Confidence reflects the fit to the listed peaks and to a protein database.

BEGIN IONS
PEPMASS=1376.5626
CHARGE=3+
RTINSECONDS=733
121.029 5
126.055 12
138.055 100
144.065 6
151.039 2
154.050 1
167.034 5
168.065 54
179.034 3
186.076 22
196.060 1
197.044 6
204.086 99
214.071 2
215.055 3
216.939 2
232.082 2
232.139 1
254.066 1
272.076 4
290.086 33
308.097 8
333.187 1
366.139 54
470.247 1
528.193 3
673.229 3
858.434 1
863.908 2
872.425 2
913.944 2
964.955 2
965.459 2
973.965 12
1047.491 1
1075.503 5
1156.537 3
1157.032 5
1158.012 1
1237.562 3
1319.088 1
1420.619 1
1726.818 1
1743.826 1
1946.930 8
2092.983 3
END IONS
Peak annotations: 138.06 = HexNAc fragment oxonium | 144.07 = HexNAc fragment oxonium | 168.07 = HexNAc-2H2O oxonium | 186.08 = HexNAc-H2O oxonium | 204.09 = HexNAc oxonium | 232.14 = y2+ | 290.09 = NeuGc-H2O oxonium | 308.10 = NeuGc oxonium | 333.19 = y3+ | 366.14 = HexHexNAc oxonium | 470.25 = y4+ | 528.19 = Hex2HexNAc oxonium | 872.43 = Y0++ | 973.97 = Y1++ | 1075.50 = Y2++ | 1156.54 = Y3++ | 1157.03 = Y3++ isotope | 1237.56 = Y4++ | 1743.83 = Y0+ | 1946.93 = Y1+ | 2092.98 = Y1+Fuc+
Proposed sequence: VLTNQESPYQN(+2382.82)HTGR selected as M+1 (90%)
Formula: C163H260N30O93
Source protein: Complement C1q subcomponent subunit A (C1qa, P98086)
Position in protein: 136-150
Organism: Mus musculus
Precursor neutral mass: 4126.666 Da (M+1 peak)
Order not shown by the fragments: V1-N11, G14-R15

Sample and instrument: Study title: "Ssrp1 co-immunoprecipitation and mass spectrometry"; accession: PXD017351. The sample under study is from Mus musculus. Experimental condition: strain: E14 embryonic stem cells; material: cells; treatment: bait: 3HA-Ssrp1; extract: anti-HA immunoprecipitation. Enzyme used for proteolysis: trypsin. Tandem mass spectra were obtained on Q Exactive by means of HCD fragmentation.